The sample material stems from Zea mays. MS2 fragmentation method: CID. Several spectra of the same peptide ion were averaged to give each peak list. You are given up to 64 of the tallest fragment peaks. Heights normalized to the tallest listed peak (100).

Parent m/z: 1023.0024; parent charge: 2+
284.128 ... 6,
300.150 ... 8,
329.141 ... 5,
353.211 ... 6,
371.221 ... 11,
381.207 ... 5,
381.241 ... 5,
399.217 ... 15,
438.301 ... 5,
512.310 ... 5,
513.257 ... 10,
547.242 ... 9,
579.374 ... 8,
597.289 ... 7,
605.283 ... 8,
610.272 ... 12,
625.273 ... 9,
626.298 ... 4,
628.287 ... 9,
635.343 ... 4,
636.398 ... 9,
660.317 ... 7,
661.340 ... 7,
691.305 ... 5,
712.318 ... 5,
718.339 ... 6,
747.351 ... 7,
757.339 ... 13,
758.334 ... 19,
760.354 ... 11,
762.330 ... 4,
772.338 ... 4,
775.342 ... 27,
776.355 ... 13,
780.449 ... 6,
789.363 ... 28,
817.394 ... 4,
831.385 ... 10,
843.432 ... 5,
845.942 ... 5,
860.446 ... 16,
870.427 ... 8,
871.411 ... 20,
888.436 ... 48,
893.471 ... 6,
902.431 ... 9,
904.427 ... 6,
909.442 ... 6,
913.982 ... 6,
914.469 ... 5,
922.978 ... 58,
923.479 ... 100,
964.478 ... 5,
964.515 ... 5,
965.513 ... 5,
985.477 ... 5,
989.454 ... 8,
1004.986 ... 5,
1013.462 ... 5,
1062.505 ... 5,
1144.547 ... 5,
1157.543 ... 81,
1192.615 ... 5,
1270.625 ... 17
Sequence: EVAVNDFLPASAAYEAIQH (very high, 99%)
Calculated monoisotopic mass: 2043.9902 Da | Explained intensity: 51% | Backbone bonds with an ion: 13 of 18 | Stretches of unproven order: E1-A3, E15-I17, Q18-H19
Marked peaks: 284.128 (y2); 597.289 (y5); 760.354 (y6); 831.385 (y7); 902.431 (y8); 989.454 (y9); 1157.543 (y11); 1270.625 (y12); 300.150 (b3); 399.217 (b4); 513.257 (b5); 628.287 (b6); 775.342 (b7); 888.436 (b8); 985.477 (b9); 381.207 (b4-H2O); 610.272 (b6-H2O); 757.339 (b7-H2O); 758.334 (b7-NH3); 870.427 (b8-H2O); 871.411 (b8-NH3); 371.221 (a4); 747.351 (a7); 860.446 (a8); 329.141 (internal-VND); 776.355 (b7 isotope)